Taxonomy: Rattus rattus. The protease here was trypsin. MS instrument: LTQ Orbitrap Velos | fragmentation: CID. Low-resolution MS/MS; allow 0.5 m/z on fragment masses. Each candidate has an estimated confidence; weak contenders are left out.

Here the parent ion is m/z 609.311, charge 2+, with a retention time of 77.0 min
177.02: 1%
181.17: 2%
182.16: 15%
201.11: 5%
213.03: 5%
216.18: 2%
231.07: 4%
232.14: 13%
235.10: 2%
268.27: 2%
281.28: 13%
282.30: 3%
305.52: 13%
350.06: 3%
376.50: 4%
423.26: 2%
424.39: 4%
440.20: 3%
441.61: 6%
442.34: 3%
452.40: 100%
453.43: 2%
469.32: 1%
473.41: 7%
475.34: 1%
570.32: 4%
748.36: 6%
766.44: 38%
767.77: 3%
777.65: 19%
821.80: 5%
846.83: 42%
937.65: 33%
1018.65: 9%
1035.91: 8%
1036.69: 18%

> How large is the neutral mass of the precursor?
Using (m/z − 1.00728) × 2, the mass is 1216.607 Da.

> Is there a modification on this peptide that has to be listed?
Yes; an iTRAQ 8-plex tag on the N-terminus and carbamidomethylation on C5.

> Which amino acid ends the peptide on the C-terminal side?
Residue: tyrosine (Y).

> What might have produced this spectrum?
(itraq8)-FPDLC(cam)VY
Estimated confidence: 95%
Other possibilities: none

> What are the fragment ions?
* 452.40 = b1
* 766.44 = y6
* 937.65 = b5
* 777.65 = b4
* 1036.69 = b6
* 182.16 = y1
* 281.28 = y2
* 1018.65 = b6-H2O
* 748.36 = y6-H2O
* 424.39 = a1
* 453.43 = b1 13C
* 423.26 = y3-H2O

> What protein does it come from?
EFR3 homolog A (Efr3a, A0ABK0LXL3, Rattus norvegicus), residues 840 to 846; it is shared, with other genes numbering 1.